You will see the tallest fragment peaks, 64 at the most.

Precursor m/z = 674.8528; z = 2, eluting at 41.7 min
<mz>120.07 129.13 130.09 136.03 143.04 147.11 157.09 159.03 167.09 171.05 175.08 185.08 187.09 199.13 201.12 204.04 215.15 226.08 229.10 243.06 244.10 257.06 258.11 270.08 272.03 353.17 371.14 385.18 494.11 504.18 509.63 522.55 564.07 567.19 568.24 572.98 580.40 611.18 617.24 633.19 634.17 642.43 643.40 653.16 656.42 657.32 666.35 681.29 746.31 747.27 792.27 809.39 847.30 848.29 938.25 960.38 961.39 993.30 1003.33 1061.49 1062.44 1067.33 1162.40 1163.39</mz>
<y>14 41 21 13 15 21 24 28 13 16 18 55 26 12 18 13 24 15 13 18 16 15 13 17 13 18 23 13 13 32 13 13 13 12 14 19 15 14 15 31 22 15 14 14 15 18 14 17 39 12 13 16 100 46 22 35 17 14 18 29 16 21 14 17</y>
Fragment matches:
ion	m/z
y1 +K	147.11
y5	504.18
y6 +E	633.19
y7 +L	746.31
y8 +T	847.30
y9 +I	960.38
y10 +T	1061.49
y11 +T	1162.40
b2 +VS	187.09
y1-H2O	129.13
b3-H2O	270.08
b4-H2O	371.14
a2	159.03
y7 M+1	747.27
y8 M+1	848.29
y9 M+1	961.39
y10 M+1	1062.44
Top hit: VSTTITLENAGDK
Estimated confidence: 99%
Molecular formula: C56H97N15O23
Monoisotopic mass: 1347.6882 Da
Error: +2.1 ppm
Bond coverage: 8 of 12
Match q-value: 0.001
Protein: Dolichyl-diphosphooligosaccharide--protein glycosyltransferase subunit 1 (A0A913YBF1)
Protein's organism: Exaiptasia diaphana
Precursor neutral mass: 1347.691 Da

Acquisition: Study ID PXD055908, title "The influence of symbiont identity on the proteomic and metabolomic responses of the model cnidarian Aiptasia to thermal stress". The material is from Exaiptasia diaphana. The sample: material: host tissue fraction (symbionts removed). Enzymatic digestion was performed using trypsin. Run on Orbitrap Fusion Lumos, fragmented with HCD. Expect fragment mass errors of up to 0.5 m/z.